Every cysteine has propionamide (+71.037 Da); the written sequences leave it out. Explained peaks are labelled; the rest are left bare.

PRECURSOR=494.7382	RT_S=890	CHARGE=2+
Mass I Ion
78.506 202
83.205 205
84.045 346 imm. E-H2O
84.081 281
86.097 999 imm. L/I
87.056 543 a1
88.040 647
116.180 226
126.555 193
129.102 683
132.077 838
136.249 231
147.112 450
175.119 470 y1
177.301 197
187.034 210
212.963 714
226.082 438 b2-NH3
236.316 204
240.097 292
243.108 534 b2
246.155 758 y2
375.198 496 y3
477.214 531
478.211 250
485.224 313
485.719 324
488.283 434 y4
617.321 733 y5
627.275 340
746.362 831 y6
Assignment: NQEELEAR (0.99)
Chemical formula: C39H65N13O17
Precursor error: -0.3 ppm
Intensity explained: 47%
Backbone bonds with an ion: 6 of 7
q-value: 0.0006
Precursor neutral mass: 987.462 Da

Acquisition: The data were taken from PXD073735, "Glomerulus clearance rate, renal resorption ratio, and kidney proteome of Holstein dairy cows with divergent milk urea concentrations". The sample was prepared from Bos taurus. Recorded for this sample: strain: German Holstein; material: kidney cortex and medulla; medium: total mixed ration, 15% crude protein. Proteins were subjected to digestion with trypsin. Source instrument: Q Exactive HF.